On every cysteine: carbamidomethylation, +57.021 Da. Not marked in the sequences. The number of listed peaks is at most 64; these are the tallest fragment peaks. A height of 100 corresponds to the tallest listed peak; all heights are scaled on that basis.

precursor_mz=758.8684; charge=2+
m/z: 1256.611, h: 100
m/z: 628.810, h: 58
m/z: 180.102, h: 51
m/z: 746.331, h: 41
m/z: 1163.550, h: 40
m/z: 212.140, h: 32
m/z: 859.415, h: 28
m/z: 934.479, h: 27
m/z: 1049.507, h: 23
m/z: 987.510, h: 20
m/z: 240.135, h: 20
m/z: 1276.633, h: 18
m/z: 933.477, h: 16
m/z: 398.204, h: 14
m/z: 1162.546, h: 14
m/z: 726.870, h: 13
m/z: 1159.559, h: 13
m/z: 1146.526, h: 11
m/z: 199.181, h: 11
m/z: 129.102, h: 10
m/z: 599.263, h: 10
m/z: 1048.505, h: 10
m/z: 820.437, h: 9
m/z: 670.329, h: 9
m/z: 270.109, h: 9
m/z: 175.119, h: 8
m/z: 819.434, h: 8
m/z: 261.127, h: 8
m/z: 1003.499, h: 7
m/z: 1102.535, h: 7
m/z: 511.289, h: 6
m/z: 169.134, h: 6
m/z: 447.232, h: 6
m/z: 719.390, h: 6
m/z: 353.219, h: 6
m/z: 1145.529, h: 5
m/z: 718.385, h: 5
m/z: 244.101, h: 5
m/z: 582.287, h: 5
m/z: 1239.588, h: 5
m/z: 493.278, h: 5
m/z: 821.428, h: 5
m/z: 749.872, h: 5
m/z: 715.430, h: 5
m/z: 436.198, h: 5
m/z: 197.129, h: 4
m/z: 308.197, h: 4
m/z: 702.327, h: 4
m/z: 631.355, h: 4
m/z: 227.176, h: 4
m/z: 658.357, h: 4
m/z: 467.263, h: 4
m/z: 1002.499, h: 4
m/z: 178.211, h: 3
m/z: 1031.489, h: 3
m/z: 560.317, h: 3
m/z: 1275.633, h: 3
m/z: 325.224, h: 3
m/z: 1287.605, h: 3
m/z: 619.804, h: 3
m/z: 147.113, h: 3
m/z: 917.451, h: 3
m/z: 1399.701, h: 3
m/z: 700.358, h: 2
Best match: LM[+15.9949]PGDKIFYTCR (confidence 99%)
Mass error: +0.6 ppm | Intensity explained: 47% | Measured neutral mass: 1515.722 Da
Ions assigned:
175.12 y1
197.13 b2-CH4SO
261.13 b2
270.11 internal PGD
398.20 internal PGDK
436.20 y3
511.29 internal PGDKI
599.26 y4
619.80 y10-H2O^2+
628.81 y10^2+
658.36 internal PGDKIF
670.33 y11-CH4SO^2+
702.33 y11^2+
726.87 prec-CH4SO^2+
746.33 y5
749.87 prec-H2O^2+
859.42 y6
987.51 y7
1102.54 y8
1159.56 y9
1239.59 y10-NH3
1256.61 y10

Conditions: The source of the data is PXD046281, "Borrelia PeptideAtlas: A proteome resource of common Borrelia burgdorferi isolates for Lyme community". Sampled organism(s): Borreliella burgdorferi. Recorded for this sample: run type: fraction series; strain: B31-5A4; extract: total proteome, high pH reversed-phase fractionation; fraction: fraction 13.